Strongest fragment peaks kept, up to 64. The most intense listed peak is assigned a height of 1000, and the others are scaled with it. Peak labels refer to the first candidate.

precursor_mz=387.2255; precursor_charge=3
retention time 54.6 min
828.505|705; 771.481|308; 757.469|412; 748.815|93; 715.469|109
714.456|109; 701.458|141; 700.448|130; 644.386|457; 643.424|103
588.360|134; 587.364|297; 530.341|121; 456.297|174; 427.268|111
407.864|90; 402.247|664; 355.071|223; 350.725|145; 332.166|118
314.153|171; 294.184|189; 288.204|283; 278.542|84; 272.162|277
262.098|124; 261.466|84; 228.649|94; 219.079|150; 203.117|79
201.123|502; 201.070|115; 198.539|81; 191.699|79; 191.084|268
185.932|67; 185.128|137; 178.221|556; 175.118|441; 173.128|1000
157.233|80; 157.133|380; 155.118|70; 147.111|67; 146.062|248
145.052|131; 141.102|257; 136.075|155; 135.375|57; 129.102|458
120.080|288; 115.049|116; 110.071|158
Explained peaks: 175.118 y1, 191.084 a2, 201.070 b2-H2O, 219.079 b2, 272.162 internal SLA, 288.204 y2, 314.153 b3-H2O, 332.166 b3, 402.247 y3, 427.268 internal ALK(+114.04), 644.386 y4, 757.469 y5, 828.505 y6
Leading candidate: MSLALK(+114.04)NIR [99%]
Mods: a diglycine remnant of ubiquitin on K6 | Calculated mass: 1158.6543 Da | Cleavages seen: 7 of 8 | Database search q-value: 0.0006 | Source protein: Zinc finger protein 280C (ZNF280C, Q8ND82) | Organism: Homo sapiens | Order not fixed by the main ion series: M1-S2

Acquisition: Sample source (organism): Homo sapiens. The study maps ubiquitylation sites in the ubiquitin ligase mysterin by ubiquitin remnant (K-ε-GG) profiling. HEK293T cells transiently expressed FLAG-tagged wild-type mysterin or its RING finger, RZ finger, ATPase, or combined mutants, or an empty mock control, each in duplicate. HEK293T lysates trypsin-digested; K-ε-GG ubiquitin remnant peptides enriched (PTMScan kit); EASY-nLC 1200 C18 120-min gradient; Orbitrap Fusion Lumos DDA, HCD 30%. The sample: strain: HEK293T; material: cells; genotype: mysterin wild type overexpression; extract: K-ε-GG ubiquitin remnant peptide enrichment. Digestion protease: trypsin. Instrument and fragmentation method: Orbitrap Fusion Lumos, HCD.